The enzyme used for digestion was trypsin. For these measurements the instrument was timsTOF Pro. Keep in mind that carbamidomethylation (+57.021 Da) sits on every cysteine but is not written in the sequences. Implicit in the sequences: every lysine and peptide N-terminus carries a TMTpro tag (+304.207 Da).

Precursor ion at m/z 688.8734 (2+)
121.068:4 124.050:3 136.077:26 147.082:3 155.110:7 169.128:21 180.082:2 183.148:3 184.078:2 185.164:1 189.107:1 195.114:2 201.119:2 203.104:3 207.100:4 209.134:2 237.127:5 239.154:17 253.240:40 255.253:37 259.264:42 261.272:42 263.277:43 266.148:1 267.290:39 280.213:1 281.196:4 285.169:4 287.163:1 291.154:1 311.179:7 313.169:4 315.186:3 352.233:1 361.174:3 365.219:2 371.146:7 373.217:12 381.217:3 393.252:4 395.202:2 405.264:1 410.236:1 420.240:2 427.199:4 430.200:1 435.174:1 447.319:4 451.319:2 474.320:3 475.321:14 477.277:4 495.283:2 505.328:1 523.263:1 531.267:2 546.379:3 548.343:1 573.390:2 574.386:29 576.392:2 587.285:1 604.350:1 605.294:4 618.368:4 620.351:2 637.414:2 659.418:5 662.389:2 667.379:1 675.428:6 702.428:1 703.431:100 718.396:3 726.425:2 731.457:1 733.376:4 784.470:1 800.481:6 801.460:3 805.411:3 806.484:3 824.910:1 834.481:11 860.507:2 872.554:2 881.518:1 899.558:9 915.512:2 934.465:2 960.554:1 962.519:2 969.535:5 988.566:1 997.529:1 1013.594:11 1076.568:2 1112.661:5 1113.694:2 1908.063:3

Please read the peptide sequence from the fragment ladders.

For precursor m/z 688.8734 and charge 2+: neutral mass 1375.732 Da.

b series from the N-terminal end, starting value H+ (1.007):
b2 475.321: +474.314 = a gap that could be A + V, or G + L/I, after taking off the terminal +304.21
b3 574.386: +99.065 = V
b4 703.431: +129.045 = E
b5 800.481: +97.050 = P
b6 899.558: +99.077 = V
b7 1013.594: +114.036 = N
b8 1112.661: +99.067 = V
Step from the final b ion to the whole peptide (MH+ - H2O): 246.07 = a gap that could be D + M

Together the steps give [gap 474.314]VEPVNV[gap 246.07], with each open stretch written as its mass.

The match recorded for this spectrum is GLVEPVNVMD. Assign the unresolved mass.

Gap 474.314 -> (tmtpro)-GL (474.313)
Gap 246.07 -> MD (246.067)
The whole peptide comes to 1375.734 Da, against 1375.732 measured.

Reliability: 0.95
Peak labels:
ion	m/z
b4	703.43
b3	574.39
b2	475.32
b7	1013.59
b6	899.56
b5	800.48
b8	1112.66
a2	447.32
PVNV internal	410.24